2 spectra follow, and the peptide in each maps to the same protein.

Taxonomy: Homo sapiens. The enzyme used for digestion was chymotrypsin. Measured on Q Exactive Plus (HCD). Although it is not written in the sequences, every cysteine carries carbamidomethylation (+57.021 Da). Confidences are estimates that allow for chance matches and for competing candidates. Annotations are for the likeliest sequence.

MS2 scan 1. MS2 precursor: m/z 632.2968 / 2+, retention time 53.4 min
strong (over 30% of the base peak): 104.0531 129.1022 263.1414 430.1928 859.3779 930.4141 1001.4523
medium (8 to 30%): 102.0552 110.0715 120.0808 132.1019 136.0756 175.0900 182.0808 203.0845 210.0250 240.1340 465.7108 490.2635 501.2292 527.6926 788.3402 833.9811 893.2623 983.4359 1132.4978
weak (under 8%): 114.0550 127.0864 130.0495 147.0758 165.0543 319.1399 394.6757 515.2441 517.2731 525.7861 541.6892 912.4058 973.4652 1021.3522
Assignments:
102.0552  imm E
104.0531  imm M
132.1019  y1
175.0900  internal-AM-CO
203.0845  internal-AM
263.1414  y2
394.6757  b8^2
430.1928  b9^2
465.7108  b10^2
501.2292  b11^2
515.2441  b5
788.3402  b8
859.3779  b9
912.4058  b10-H2O
930.4141  b10
983.4359  b11-H2O
1001.4523  b11
1132.4978  b12
Top candidate: KAEDASGEAAAML [99%]

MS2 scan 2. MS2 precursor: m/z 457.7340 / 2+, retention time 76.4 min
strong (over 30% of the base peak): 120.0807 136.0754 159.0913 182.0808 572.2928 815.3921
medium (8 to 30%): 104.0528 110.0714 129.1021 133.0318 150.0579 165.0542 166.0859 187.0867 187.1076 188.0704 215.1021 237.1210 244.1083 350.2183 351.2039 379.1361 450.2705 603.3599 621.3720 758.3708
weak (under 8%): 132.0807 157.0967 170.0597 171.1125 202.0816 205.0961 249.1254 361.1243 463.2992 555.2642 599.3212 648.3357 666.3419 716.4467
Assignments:
129.1021  a2
157.0967  b2
159.0913  imm W
187.0867  y1-H2O
205.0961  y1
555.2642  y4-NH3
572.2928  y4
758.3708  y5
815.3921  y6
Top candidate: VGWPRNW [99%]

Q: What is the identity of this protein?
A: Solute carrier family 12 member 5 (SLC12A5, Q9H2X9).

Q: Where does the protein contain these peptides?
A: KAEDASGEAAAML (238-250), VGWPRNW (796-802).

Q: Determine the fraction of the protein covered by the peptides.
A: 20 of 1139 amino acid residues (2%).